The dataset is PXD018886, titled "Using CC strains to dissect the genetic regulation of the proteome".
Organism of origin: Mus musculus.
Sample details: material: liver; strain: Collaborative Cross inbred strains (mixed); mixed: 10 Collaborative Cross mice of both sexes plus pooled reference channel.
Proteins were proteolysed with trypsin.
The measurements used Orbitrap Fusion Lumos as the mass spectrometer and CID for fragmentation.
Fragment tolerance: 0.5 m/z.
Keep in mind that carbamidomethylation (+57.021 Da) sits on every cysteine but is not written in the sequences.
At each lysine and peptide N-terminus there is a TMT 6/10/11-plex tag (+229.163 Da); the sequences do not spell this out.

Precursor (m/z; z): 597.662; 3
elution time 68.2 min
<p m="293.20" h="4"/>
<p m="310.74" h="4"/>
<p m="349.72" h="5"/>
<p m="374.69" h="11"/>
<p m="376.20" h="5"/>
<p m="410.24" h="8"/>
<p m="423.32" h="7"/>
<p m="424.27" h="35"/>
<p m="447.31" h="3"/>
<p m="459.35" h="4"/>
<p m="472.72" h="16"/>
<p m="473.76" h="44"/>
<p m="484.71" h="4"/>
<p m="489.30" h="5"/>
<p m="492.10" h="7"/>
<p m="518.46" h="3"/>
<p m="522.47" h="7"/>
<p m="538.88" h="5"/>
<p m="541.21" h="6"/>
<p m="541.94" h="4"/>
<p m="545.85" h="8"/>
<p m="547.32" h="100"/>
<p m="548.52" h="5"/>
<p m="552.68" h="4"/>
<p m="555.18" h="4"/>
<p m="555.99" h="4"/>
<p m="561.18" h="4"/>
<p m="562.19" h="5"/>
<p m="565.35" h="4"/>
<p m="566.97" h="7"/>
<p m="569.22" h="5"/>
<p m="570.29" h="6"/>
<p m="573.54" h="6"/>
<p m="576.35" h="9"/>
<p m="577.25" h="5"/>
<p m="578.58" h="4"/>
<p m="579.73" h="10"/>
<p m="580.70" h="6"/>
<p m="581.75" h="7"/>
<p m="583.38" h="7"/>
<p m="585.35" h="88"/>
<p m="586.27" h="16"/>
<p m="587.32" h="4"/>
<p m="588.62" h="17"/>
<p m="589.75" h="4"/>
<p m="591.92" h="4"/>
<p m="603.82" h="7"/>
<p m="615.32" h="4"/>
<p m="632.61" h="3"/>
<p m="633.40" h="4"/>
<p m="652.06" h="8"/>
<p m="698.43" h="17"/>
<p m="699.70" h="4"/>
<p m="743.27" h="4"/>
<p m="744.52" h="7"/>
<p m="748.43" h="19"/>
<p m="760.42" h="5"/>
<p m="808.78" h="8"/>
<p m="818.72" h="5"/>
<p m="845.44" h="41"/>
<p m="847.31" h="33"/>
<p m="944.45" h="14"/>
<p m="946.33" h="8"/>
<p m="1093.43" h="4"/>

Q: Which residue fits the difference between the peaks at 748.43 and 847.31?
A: It works out to 98.88, which fits valine (V) (residue mass 99.07).

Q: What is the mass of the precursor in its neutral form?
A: 1789.964 Da, found by subtracting 1.00728 from the m/z and multiplying the difference by 3.

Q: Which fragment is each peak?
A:
ion	m/z
y5	585.35
y6 +I	698.43
y6^2	349.72
y7 +M[Oxidation]	845.44
y7^2	423.32
y8 +V	944.45
y8^2	472.72
y9^2 +V	522.47
b4	748.43
b4^2	374.69
b5 +V	847.31
b5^2	424.27
b6 +V	946.33
b6^2	473.76
b7 +M[Oxidation]	1093.43
b7^2	547.32
b12^2	808.78

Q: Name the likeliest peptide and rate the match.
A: NM[Oxidation]EQVVM[Oxidation]IPSLLR
Estimated confidence: 0.99
Alternative assignments: nothing close

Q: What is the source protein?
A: Thyroid hormone-inducible hepatic protein (Thrsp, Q62264), residues 26 to 38.

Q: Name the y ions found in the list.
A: y5, y6, y7, y8 and y9.